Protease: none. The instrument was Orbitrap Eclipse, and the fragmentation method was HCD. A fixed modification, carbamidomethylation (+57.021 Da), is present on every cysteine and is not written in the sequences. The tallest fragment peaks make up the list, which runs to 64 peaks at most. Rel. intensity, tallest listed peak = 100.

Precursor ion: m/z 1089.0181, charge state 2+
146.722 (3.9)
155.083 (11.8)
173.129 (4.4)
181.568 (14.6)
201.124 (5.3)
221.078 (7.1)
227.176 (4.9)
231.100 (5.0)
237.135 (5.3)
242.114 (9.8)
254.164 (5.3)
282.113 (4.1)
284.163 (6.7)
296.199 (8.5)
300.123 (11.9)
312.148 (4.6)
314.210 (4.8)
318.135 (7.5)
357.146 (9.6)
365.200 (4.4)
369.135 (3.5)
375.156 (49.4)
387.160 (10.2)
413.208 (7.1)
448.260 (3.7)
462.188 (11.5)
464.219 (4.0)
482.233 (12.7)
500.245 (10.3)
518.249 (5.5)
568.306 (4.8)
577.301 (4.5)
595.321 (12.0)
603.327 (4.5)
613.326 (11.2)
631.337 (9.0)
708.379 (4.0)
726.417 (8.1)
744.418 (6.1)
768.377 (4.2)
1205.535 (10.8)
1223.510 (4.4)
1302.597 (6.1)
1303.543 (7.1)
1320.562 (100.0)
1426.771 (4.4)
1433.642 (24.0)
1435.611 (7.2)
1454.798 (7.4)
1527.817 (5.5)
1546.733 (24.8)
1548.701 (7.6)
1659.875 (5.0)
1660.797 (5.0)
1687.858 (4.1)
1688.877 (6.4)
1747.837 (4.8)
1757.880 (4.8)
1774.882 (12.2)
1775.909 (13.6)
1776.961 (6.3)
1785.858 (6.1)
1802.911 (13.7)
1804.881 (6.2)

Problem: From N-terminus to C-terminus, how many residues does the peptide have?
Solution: Residue count: 20.

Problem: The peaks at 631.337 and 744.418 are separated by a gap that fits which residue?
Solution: Between the peaks lies a gap of 113.081, matching leucine or isoleucine (L/I), for which the residue mass is 113.084.

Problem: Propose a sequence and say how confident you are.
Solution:
#1 LSTESILIPRQSETCSPGSD	near certain

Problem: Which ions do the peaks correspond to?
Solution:
1320.562 → y12
375.156 → y4
1546.733 → y14
1433.642 → y13
1802.911 → b16
300.123 → STE-18 internal
155.083 → PG internal
462.188 → y5
613.326 → b6-18
500.245 → b5-18
242.114 → SPG internal
357.146 → y4-18
631.337 → b6
296.199 → SIL-18 internal
726.417 → b7-18
318.135 → STE internal
1454.798 → b13
221.078 → y2
1303.543 → y12-17
413.208 → b4-18
284.163 → b3-18
1785.858 → b16-17
744.418 → b7
518.249 → b5
254.164 → PR internal
201.124 → b2
231.100 → TE internal
227.176 → IL internal
314.210 → SIL internal
173.129 → a2
1223.510 → y11

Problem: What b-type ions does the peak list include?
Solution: b2, b5, b6, b7, b13 and b16.

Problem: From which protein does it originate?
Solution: Lipocalin-1 (LCN1, P31025), residues 157 to 176 (other genes whose proteins hold it: 1).

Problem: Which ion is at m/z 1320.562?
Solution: At m/z 1320.562 the ion is y12, which denotes the last 12 residues (PRQSETCSPGSD), charge 1+.